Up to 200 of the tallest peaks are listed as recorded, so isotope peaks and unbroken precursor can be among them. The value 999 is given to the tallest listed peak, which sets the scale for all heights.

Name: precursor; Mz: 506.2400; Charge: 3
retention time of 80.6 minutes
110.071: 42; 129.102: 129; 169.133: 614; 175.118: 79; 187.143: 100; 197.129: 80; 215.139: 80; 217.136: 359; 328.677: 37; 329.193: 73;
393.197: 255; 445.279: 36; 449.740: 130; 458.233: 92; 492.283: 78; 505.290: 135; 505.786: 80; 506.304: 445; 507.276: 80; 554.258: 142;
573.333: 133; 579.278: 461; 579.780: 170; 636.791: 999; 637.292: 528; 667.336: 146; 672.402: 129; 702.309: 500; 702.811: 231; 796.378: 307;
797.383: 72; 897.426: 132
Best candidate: LMDGELERDEGPR (prob. 0.99)
Protein: Uncharacterized protein (PP_2141, Q88KZ7)
Protein positions: 62-74
Organism: Pseudomonas putida
Observed mass: 1515.698 Da
Stretches of unproven order: G4-D9, G11-P12
Fragment matches: 175.118 y1+; 217.136 a2+; 329.193 y3+; 458.233 y4+; 579.278 y10++; 579.780 y10++ iso1; 636.791 y11++; 637.292 y11++ iso1; 702.309 y12++; 702.811 y12++ iso1
Probably co-isolated: LTELSYER, 2+, precursor 505.76. Ions: 215.139 b2+; 554.258 y4+; 667.336 y5+; 796.378 y6+; 897.426 y7+

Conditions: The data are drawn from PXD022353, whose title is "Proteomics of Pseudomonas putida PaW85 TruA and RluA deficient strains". The sample under study is from Pseudomonas putida KT2440. Experimental condition: strain: PaW85 (KT2440 isogenic); material: whole cells; genotype: wild type; medium: M9 glucose + casamino acids; time: mid-log phase. The proteins underwent trypsin digestion. MS used: LTQ Orbitrap XL.